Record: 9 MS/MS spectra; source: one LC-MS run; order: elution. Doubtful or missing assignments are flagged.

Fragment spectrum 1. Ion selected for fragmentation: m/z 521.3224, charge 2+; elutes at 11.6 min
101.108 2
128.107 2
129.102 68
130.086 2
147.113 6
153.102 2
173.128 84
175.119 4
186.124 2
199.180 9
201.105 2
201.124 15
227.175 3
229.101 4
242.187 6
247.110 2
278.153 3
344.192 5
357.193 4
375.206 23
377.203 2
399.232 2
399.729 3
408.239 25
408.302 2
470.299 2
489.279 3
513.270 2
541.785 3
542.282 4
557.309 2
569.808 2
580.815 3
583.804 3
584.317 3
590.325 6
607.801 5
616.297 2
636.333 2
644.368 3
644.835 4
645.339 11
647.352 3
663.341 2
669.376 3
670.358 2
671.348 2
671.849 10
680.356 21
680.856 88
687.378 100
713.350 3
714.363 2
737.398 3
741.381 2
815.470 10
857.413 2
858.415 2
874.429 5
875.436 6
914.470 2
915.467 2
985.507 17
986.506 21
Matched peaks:
101.11  immonium K
175.12  y(1)
199.18  a(2)
227.18  b(2)
344.19  y(7)(2+)
399.23  y(8)-18(2+)
399.73  y(8)-17(2+)
408.24  y(8)(2+)
489.28  y(5)
590.33  y(6)
687.38  y(7)
815.47  y(8)
Best candidate: LLKPTGGSIR
Match probability: 0.70

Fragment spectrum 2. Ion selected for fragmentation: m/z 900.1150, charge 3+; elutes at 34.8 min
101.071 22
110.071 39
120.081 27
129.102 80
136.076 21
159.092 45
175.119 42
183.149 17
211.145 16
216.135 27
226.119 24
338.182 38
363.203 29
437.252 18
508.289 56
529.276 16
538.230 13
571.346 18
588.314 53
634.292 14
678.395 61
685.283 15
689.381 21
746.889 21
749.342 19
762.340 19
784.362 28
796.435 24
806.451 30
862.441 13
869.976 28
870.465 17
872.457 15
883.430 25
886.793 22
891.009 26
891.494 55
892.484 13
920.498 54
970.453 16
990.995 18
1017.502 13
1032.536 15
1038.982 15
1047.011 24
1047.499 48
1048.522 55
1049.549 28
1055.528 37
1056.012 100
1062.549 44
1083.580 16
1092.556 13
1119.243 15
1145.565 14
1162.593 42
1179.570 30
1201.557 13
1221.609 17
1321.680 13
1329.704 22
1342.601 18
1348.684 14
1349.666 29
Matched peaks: no assignments
Best candidate: none found
Seems to contain ions of: SKFPQPPYFEQWNQNQGIAVYR, 3+, precursor 899.78. Ions: y(1) 175.12, b(2) 216.14, y(2) 338.18, b(3) 363.20, y(3) 437.25, y(4) 508.29, b(5) 588.31, y(6) 678.40, y(7) 806.45, y(8) 920.50, b(9) 1092.56, y(10) 1162.59, y(11) 1348.68

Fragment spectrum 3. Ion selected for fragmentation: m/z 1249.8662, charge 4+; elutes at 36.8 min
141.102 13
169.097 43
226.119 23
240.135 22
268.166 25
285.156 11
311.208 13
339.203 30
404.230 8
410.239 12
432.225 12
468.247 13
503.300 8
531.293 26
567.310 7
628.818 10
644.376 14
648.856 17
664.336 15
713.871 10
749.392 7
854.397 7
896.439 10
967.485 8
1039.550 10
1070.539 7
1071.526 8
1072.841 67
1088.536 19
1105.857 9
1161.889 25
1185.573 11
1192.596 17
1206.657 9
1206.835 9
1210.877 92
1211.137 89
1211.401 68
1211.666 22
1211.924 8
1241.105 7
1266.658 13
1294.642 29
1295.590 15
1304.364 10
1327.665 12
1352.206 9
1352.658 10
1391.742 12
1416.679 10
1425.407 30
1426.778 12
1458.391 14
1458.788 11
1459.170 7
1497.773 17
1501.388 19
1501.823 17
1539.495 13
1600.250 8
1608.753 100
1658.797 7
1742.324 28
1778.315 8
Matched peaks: no assignments
Best candidate: no reliable match

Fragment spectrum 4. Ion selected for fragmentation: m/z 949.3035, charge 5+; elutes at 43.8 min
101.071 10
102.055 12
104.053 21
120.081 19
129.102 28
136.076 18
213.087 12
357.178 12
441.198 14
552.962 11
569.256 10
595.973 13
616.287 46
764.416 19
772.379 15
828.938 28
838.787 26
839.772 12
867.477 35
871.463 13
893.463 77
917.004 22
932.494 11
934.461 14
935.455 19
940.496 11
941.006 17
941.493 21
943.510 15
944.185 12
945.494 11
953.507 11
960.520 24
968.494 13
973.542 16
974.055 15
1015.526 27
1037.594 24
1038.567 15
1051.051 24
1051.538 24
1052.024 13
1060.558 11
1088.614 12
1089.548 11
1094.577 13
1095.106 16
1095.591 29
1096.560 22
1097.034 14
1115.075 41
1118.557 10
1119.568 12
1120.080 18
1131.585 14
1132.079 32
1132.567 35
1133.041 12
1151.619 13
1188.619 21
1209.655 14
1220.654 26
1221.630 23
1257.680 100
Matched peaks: no assignments
Best candidate: unidentified

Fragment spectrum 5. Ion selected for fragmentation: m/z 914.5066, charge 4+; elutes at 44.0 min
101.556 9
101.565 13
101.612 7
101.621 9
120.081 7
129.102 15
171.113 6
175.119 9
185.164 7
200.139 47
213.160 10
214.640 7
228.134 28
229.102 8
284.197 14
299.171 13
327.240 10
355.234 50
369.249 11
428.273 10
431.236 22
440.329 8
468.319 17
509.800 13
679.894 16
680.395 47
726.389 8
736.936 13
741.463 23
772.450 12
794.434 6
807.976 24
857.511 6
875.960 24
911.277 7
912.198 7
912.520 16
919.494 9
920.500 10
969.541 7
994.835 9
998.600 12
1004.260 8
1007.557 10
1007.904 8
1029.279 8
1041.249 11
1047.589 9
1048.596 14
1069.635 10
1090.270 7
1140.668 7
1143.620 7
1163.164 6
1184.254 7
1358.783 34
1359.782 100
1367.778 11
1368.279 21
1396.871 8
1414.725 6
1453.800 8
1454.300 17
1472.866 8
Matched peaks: no assignments
Best candidate: no peptide assigned
Seems to contain ions of: IVAALPTIKFLLDQGAR, 2+, precursor 913.55. Ions: y(1) 175.12, b(2) 213.16, b(3) 284.20, b(4) 355.23, y(4) 431.24, b(5) 468.32, y(8) 919.49, y(9) 1047.59, y(12) 1358.78

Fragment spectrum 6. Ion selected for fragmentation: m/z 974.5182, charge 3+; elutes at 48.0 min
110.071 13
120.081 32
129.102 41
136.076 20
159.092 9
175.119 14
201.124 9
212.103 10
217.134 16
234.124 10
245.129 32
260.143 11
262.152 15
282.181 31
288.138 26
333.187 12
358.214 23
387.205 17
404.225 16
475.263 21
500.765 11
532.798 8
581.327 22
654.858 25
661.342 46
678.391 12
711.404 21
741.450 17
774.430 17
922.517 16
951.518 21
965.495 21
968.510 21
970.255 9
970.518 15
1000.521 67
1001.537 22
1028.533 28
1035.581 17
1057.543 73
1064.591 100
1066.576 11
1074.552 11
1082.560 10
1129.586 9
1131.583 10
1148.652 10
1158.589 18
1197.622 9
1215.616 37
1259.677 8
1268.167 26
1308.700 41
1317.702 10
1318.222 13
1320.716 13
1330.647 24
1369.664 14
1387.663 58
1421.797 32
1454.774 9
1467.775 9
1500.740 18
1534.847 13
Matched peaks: no assignments
Best candidate: no peptide assigned

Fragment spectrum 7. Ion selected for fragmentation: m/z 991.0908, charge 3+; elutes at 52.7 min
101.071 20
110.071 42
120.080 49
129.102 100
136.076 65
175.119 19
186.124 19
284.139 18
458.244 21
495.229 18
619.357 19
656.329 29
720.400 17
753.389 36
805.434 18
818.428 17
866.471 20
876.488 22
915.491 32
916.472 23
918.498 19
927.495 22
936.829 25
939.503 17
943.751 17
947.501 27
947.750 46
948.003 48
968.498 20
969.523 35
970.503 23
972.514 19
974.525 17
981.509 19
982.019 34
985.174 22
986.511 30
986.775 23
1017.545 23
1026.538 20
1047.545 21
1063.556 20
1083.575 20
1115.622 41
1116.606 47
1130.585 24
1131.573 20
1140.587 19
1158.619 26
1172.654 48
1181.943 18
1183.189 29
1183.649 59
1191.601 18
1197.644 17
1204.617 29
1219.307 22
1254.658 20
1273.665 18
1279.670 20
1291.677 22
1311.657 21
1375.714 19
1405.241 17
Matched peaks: no assignments
Best candidate: no reliable match

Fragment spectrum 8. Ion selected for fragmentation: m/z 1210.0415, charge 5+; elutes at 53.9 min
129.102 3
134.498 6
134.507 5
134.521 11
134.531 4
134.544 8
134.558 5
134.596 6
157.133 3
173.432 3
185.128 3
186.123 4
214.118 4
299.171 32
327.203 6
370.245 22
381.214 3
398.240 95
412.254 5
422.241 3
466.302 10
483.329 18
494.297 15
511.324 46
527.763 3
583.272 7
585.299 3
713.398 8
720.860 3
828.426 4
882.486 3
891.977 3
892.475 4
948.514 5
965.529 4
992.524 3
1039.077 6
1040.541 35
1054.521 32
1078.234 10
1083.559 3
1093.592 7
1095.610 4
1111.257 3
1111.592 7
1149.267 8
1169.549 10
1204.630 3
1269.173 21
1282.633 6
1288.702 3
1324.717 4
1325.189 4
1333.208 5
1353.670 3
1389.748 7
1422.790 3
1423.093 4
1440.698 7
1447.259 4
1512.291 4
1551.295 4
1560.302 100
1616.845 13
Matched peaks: no assignments
Best candidate: no reliable match
Seems to contain ions of: ALNVLPEDLQPFQKGLIAEISALDPEDKYGFAK, 3+, precursor 1210.64. Ions: b(2) 185.13, b(3) 299.17, b(4) 398.24, y(4) 422.24, b(5) 511.32, y(5) 585.30, y(6) 713.40, y(7) 828.43, b(9) 965.53, y(9) 1054.52, b(10) 1093.59, y(10) 1169.55, y(11) 1282.63, y(12) 1353.67, y(13) 1440.70

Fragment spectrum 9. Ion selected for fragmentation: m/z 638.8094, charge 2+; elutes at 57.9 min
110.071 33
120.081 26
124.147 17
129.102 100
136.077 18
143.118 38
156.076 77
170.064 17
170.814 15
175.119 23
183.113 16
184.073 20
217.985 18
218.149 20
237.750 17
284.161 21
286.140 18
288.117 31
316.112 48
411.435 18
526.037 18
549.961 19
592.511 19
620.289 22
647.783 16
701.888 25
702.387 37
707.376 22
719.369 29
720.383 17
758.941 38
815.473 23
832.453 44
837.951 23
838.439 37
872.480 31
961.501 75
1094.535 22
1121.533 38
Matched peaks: no assignments
Best candidate: no confident match

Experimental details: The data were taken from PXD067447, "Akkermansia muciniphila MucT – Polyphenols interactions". The biological source of the sample is Akkermansia muciniphila ATCC BAA-835. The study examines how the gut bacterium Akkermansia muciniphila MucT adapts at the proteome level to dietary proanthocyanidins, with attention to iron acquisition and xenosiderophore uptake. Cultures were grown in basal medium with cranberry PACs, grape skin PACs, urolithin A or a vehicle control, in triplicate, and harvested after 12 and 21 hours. Protein digestion was performed with trypsin. Run on Orbitrap Exploris 480, fragmented with HCD.